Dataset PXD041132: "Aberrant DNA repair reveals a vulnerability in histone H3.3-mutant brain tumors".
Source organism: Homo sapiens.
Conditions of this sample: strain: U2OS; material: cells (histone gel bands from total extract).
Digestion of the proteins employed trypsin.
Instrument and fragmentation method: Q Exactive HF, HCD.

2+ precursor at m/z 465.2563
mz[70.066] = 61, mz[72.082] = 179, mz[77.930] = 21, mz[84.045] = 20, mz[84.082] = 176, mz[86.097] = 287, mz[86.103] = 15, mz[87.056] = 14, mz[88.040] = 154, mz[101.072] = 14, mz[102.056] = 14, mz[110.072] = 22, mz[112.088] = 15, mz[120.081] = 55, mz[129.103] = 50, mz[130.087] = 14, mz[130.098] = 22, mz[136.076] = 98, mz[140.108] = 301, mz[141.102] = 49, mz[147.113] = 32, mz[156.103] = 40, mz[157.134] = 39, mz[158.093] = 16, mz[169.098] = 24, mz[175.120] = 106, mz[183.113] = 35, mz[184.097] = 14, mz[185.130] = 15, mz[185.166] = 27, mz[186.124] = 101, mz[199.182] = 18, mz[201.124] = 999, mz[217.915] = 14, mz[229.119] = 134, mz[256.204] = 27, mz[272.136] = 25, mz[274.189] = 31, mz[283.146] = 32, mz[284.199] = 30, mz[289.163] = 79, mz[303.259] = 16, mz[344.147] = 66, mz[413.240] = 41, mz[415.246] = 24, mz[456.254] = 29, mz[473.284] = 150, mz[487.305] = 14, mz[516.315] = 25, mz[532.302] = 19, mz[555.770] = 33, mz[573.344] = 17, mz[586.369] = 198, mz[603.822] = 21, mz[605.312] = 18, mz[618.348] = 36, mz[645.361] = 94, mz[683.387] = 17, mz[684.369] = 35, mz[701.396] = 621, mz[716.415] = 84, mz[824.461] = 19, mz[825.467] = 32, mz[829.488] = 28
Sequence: DIDLK(+56.03)NR
Assignment confidence: 90%
Elemental formula: C39H68N12O14; Error: +0.3 ppm; Share of listed intensity explained: 59%; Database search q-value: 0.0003; Source protein: Serine/arginine-rich splicing factor 1 (SRSF1, Q07955); Protein positions: 44-50; Residues the ladder does not order: D1-I2
Fragment matches: 175.120 [y1], 289.163 [y2], 473.284 [y3], 586.369 [y4], 701.396 [y5], 229.119 [b2], 344.147 [b3], 158.093 [y1-NH3], 272.136 [y2-NH3], 683.387 [y5-H2O], 684.369 [y5-NH3], 88.040 [a1], 201.124 [a2], 456.254 [precursor-H2O++], 413.240 [internal-DLK(+56.03)], 86.097 [imm. L/I], 87.056 [imm. N], 112.088 [imm. R-NH3]